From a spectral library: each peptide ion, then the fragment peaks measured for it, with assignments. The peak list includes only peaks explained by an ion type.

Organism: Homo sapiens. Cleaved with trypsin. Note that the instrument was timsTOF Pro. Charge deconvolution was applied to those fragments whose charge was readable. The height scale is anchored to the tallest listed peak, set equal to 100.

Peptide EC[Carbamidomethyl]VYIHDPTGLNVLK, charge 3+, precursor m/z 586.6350
<pre>
290.080 29% <b2>
473.305 30% <y4>
603.843 50% <y11++>
643.414 53% <y6>
841.516 44% <y8>
899.378 51% <b7-H2O>
956.556 34% <y9>
1093.596 90% <y10>
1369.745 100% <y12>
</pre>
Estimated confidence: 99%

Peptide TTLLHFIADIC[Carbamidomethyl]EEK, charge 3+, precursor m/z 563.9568
<pre>
387.187 18% <y3-H2O>
465.283 13% <internal TLLH>
497.775 13% <b9-H2O++>
566.329 11% <b5>
678.318 20% <y5>
713.399 27% <b6>
793.343 19% <y6>
826.481 11% <b7>
864.380 82% <y7>
977.462 31% <y8>
1012.555 30% <b9>
1261.585 47% <y10>
1374.685 25% <y11>
1487.757 100% <y12>
1571.803 26% <y13-NH3>
1588.805 78% <y13>
</pre>
Estimated confidence: 99%